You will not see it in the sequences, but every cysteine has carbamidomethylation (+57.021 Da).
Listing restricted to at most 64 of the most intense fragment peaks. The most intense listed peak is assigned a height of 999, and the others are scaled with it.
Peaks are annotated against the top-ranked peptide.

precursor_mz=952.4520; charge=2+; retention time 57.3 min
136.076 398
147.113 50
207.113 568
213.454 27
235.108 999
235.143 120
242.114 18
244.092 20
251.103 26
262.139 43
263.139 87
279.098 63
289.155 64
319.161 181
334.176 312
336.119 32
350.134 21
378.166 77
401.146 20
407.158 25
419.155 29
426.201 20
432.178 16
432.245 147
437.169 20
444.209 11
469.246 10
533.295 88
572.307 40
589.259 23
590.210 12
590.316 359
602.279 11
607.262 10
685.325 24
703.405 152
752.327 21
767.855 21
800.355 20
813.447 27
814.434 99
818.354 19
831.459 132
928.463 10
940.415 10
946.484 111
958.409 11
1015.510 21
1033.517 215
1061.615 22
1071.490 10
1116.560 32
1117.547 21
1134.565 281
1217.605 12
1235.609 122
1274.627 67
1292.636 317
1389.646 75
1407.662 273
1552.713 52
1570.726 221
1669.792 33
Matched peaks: 147.113 y1, 262.139 y2, 319.161 y3, 432.245 y4, 533.295 y5, 590.316 y6, 703.405 y7, 831.459 y8, 946.484 y9, 1033.517 y10, 1134.565 y11, 1235.609 y12, 1292.636 y13, 1407.662 y14, 1570.726 y15, 1669.792 y16, 235.108 b2, 334.176 b3, 958.409 b9, 572.307 y6-H2O, 813.447 y8-H2O, 814.434 y8-NH3, 1015.510 y10-H2O, 1116.560 y11-H2O, 1117.547 y11-NH3, 1217.605 y12-H2O, 1274.627 y13-H2O, 1389.646 y14-H2O, 1552.713 y15-H2O, 752.327 b7-H2O, 207.113 a2, 235.143 int(YV-CO), 244.092 int(DQ), 251.103 int(YD-CO), 263.139 int(YV), 279.098 int(YD), 336.119 int(YDG), 378.166 int(VYD), 426.201 int(YVY), 437.169 int(YDGT), 444.209 int(SDQL), 136.076 immonium Y
Ranking:
1. AYVYDGTTSDQLGTLGDK, probability 0.99
Mass error: +2.5 ppm
From protein: Actin-interacting protein 1 (DPMN_067176, A0A9D4BL51)
Location: 214-231
Protein's organism: Dreissena polymorpha
Order not fixed by the main ion series: A1-Y2

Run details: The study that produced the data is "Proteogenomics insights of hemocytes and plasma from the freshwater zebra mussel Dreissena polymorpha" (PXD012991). The sample was obtained from Dreissena polymorpha. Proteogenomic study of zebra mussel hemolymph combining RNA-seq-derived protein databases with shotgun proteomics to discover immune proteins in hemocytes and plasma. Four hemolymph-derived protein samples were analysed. Digestion protease: trypsin. Instrument = Q Exactive.